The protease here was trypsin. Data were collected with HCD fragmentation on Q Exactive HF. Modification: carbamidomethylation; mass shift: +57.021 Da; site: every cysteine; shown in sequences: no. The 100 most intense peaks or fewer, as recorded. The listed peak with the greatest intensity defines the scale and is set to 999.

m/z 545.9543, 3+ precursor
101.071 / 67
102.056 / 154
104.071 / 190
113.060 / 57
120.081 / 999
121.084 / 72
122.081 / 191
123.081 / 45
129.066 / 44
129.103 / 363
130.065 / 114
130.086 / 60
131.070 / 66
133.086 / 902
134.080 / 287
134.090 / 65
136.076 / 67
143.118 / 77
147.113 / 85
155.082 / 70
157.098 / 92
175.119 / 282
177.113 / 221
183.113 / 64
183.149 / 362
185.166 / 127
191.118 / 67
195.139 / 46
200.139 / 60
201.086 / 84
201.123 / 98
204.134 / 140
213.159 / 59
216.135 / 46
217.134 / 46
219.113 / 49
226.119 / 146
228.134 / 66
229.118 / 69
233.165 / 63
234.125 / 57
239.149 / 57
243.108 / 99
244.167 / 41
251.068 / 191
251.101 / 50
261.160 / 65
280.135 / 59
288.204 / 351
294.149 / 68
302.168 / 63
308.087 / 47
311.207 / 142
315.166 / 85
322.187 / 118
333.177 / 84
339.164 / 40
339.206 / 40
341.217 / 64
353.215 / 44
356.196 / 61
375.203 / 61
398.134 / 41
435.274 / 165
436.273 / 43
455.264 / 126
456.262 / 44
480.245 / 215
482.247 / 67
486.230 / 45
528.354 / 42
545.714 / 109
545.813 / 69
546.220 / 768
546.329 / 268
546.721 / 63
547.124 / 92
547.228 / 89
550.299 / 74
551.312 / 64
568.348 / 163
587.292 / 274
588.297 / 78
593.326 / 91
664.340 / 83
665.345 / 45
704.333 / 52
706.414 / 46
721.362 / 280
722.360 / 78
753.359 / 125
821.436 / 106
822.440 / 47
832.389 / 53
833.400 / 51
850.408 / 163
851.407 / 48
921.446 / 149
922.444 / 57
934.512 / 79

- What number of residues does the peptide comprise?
  A total of 14 residues.

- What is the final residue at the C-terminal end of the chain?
  It is arginine (R).

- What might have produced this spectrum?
  - LVQNLFAEGNDLFR, probability 0.99

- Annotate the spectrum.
  imm Q = 101.07, imm E = 102.06, imm F = 120.08, imm F iso1 = 121.08, y1 = 175.12, a2 = 185.17, b2 = 213.16, y2 = 322.19, b3 = 341.22, int QNL = 356.20, int NLF = 375.20, y3 = 435.27, y3 iso1 = 436.27, b4 = 455.26, y4 = 550.30, b5-NH3 = 551.31, b5 = 568.35, y5 = 664.34, y5 iso1 = 665.35, y6-NH3 = 704.33, y6 = 721.36, y6 iso1 = 722.36, y7-H2O = 832.39, y7 = 850.41, y7 iso1 = 851.41, y8 = 921.45, y8 iso1 = 922.44